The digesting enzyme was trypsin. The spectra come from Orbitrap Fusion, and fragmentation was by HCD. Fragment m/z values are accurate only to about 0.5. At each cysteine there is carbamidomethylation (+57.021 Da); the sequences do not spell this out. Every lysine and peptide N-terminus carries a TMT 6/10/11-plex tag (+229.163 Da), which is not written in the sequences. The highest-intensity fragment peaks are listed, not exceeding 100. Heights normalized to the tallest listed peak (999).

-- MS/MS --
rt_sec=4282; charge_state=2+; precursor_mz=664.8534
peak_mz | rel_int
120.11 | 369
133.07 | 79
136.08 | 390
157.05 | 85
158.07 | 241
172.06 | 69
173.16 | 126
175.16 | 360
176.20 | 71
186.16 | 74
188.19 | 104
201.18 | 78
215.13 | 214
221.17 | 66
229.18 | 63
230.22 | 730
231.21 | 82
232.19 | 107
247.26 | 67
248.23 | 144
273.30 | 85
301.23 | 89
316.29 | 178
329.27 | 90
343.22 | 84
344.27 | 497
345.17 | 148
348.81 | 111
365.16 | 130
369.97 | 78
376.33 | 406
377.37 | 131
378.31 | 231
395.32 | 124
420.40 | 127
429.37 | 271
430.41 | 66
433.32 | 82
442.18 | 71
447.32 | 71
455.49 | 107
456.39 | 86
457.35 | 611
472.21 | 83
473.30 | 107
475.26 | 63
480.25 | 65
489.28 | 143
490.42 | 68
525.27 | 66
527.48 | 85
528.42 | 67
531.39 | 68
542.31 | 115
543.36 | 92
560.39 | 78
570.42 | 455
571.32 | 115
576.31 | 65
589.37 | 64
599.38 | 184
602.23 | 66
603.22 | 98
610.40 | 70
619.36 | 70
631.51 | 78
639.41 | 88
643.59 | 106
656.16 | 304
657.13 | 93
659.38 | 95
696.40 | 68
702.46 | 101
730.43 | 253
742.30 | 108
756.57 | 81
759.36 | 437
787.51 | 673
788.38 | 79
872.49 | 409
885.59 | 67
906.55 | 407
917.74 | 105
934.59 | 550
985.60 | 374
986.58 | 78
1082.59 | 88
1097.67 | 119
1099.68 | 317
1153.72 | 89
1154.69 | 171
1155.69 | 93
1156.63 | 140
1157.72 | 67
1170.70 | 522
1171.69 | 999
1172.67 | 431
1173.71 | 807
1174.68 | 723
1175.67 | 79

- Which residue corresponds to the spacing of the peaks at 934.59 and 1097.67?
  The residue mass of tyrosine (Y) is 163.06, which matches the gap of 163.08.

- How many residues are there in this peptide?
  Residue count: 9.

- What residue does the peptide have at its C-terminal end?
  Arginine, written R.

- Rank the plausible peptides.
  NLLCGFYGR
ID confidence: 0.99
Lower-ranked matches: none found

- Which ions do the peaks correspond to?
  175.16 y1 +R; 232.19 y2 +G; 395.32 y3 +Y; 542.31 y4 +F; 599.38 y5 +G; 759.36 y6 +C; 872.49 y7 +L; 985.60 y8 +L; 344.27 b1 +N; 457.35 b2 +L; 570.42 b3 +L; 730.43 b4 +C; 787.51 b5 +G; 934.59 b6 +F; 1097.67 b7 +Y; 1154.69 b8 +G; 215.13 y2-NH3; 525.27 y4-NH3; 742.30 y6-NH3; 316.29 a1; 429.37 a2; 702.46 a4; 656.16 prec-H2O(2+); 120.11 imm(F); 136.08 imm(Y); 571.32 b3 iso1; 788.38 b5 iso1; 986.58 y8 iso1; 1155.69 b8 iso1

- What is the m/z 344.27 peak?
  Peak m/z 344.27 -> b1: the first residue (N), charge 1+.

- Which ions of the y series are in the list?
  y1, y2, y3, y4, y5, y6, y7 and y8.